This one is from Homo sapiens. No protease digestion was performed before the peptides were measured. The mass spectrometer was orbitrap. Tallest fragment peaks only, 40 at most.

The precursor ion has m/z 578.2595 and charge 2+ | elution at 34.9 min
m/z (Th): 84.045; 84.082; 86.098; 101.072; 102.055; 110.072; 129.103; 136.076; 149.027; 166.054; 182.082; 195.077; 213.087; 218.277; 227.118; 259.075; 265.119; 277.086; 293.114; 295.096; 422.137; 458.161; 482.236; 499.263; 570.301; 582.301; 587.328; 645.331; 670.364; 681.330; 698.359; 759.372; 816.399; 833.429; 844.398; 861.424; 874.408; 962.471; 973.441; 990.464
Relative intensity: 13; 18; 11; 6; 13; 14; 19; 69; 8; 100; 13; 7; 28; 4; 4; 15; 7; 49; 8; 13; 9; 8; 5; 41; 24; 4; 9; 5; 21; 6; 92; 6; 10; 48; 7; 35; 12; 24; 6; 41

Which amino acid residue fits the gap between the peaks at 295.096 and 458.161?
The interval measures 163.065 and matches tyrosine (Y), residue mass 163.063.

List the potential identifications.
RNLDAQYEM(+15.99)
Estimated confidence: 99%
Alternative assignments: nothing close

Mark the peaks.
y1 at 166.05 | b6 at 698.36 | imm Y at 136.08 | y2-H2O at 277.09 | a7 at 833.43 | b4 at 499.26 | b8 at 990.46 | b7 at 861.42 | b5 at 570.30 | a8 at 962.47 | a6 at 670.36 | imm E at 102.06 | y2 at 295.10 | imm E-H2O at 84.05 | imm L/I at 86.10 | internal-YE at 293.11 | y3 at 458.16 | b7-NH3 at 844.40 | internal-YE-CO at 265.12 | b6-NH3 at 681.33 | b8-NH3 at 973.44 | imm Q at 101.07 | b4-NH3 at 482.24

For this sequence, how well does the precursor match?
Since the calculated m/z is 578.2586, the error works out to +1.6 ppm.

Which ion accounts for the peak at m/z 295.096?
The identity of the m/z 295.096 peak is y2: the last 2 residues (EM), charge 1+.

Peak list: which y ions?
y1, y2 and y3.

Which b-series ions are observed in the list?
b4, b5, b6, b7 and b8.